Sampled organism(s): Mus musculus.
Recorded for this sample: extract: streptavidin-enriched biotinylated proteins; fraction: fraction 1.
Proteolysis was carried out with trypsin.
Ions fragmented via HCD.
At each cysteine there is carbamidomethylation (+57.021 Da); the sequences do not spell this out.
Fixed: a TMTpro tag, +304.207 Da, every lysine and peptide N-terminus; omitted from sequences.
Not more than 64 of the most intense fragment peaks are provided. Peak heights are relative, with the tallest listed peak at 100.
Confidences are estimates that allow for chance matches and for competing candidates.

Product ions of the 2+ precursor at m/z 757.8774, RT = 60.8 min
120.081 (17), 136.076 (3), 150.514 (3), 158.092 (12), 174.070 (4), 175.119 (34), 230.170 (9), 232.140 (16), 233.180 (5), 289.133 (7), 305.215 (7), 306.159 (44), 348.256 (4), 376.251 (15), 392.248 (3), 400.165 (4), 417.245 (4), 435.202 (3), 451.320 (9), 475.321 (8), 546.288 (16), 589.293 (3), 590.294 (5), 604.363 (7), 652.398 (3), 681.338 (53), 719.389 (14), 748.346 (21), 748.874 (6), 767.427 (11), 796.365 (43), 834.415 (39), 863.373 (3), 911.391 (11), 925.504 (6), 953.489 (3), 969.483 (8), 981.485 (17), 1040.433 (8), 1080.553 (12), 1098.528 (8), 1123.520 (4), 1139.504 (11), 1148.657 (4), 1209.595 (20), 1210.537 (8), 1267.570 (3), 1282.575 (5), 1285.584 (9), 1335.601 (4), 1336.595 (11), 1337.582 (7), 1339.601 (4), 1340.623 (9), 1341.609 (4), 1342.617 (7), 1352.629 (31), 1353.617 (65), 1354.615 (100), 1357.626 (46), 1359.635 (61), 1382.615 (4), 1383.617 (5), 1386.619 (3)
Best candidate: AVEDDFVEMR
Match probability: 99%
PTMs: only the fixed ones | Elemental formula: C59[13C]7H104N14[15N]2O22S | Theoretical neutral mass: 1513.7407 Da | Cleavages seen: 9 of 9 | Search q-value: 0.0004 | Protein match: Mini-chromosome maintenance complex-binding protein (Mcmbp, Q8R3C0) | Residues: 572-581 | Species: Mus musculus | Observed mass: 1513.740 Da | Residues the ladder does not order: none
Peak identities: {"120.081": "imm F", "158.092": "y1-17", "175.119": "y1", "289.133": "y2-17", "305.215": "whole tag", "306.159": "y2", "348.256": "a1", "376.251": "b1", "435.202": "y3", "475.321": "b2", "604.363": "b3", "681.338": "y5", "719.389": "b4", "748.874": "p-18^2+", "796.365": "y6", "834.415": "b5", "911.391": "y7", "953.489": "a6", "981.485": "b6", "1040.433": "y8", "1080.553": "b7", "1139.504": "y9", "1209.595": "b8", "1340.623": "b9"}